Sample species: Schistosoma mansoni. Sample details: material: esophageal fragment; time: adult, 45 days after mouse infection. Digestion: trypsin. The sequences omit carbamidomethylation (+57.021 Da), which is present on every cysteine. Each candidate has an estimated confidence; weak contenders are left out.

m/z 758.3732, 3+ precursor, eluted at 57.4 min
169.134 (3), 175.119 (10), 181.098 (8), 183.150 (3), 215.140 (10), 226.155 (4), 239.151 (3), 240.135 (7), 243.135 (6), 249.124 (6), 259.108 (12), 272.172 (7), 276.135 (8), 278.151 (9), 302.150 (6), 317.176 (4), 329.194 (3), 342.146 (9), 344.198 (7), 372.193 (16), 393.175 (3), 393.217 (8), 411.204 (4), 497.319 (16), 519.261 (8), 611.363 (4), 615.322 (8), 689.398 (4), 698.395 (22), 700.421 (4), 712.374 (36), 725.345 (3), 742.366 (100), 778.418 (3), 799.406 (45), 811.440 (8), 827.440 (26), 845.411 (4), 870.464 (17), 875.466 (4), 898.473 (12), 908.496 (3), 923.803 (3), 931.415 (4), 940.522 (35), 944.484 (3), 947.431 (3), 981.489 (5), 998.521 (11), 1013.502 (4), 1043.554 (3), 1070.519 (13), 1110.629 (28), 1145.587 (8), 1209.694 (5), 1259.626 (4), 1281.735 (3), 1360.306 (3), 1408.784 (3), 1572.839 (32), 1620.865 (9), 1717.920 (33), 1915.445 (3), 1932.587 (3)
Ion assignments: 175.119 y1 +R, 272.172 y2 +P, 329.194 y3 +G, 615.322 y6 +NTA, 712.374 y7 +P, 799.406 y8 +S, 898.473 y9 +V, 1013.502 y10 +D, 1070.519 y11 +G, 302.150 b3 +GPF, 344.198 int PFV
ID: GPFVAAFAQANEGDVSPNTAGPR [strong]
Mods: none | Calculated mass: 2272.0873 Da | Error: +4.6 ppm | Intensity explained: 22% | Bonds covered: 10 of 22 | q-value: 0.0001 | Order not fixed by the main ion series: G1-F3, V4-E12, N18-A20